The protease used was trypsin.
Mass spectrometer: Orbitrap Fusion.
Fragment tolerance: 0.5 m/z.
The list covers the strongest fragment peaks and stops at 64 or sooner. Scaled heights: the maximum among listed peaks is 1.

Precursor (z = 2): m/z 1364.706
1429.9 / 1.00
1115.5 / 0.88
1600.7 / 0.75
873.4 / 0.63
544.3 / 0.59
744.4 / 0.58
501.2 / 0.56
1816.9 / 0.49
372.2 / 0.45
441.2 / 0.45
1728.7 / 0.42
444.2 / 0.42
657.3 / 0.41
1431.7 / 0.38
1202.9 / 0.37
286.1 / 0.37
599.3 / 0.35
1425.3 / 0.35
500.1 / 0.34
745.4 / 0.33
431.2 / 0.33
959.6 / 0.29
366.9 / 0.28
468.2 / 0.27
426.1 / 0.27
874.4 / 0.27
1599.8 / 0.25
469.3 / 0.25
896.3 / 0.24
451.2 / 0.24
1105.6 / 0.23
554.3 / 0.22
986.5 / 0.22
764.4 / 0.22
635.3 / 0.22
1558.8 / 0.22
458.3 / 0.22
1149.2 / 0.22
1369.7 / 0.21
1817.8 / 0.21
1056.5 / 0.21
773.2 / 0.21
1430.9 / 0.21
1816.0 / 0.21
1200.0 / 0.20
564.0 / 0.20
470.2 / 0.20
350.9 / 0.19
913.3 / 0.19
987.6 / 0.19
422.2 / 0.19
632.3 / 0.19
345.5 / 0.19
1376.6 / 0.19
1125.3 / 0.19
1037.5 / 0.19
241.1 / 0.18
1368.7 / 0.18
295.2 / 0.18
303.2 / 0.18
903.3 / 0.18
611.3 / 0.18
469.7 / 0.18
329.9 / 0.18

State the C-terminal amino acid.
Arginine, written R.

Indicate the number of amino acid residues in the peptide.
The peptide has 24 residues.

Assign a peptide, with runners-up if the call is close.
IEEQVSNISEGLSNIEIESLIQQR
Conf.: almost certain

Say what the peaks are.
y2 (303.2), y3 (431.2), y4 (544.3), y5 (657.3), y6 (744.4), y7 (873.4), y8 (986.5), y9 (1115.5), y12 (1429.9), y14 (1599.8), y15 (1728.7), y16 (1816.0), b3 (372.2), b4 (500.1), b5 (599.3), b8 (913.3), y19-18(2+) (1056.5), b8-17 (896.3), b13-17 (1369.7), y6+i (745.4), y7+i (874.4), y12+i (1430.9)

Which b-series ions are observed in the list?
b3, b4, b5 and b8.